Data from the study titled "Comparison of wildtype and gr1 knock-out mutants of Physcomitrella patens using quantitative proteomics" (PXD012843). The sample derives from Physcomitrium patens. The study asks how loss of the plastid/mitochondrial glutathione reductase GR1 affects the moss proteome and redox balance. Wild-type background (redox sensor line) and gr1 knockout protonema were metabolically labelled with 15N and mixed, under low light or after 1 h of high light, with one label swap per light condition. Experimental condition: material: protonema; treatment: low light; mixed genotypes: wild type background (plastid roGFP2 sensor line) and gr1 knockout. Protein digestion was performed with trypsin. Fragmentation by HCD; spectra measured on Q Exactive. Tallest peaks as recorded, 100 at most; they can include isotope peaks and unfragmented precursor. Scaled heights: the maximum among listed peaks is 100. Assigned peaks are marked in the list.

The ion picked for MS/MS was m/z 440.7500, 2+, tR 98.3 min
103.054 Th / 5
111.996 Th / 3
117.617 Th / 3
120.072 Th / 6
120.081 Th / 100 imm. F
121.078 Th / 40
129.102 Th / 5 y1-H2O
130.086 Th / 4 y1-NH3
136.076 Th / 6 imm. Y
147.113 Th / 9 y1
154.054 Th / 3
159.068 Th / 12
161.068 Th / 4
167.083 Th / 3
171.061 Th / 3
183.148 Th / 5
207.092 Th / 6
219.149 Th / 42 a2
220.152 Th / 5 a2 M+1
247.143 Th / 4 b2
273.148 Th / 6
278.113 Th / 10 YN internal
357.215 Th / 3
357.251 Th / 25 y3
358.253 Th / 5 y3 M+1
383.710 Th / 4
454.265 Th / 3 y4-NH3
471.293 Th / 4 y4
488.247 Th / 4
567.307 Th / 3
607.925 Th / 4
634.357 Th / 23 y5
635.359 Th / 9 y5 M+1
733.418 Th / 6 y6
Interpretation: FVYNPIK, probability 99%
Calculated mass: 879.4854 Da
Error: +0.0 ppm
Matched intensity: 69%
Bonds covered: 5 of 6
Neutral mass: 879.485 Da
Order not fixed by the main ion series: P5-I6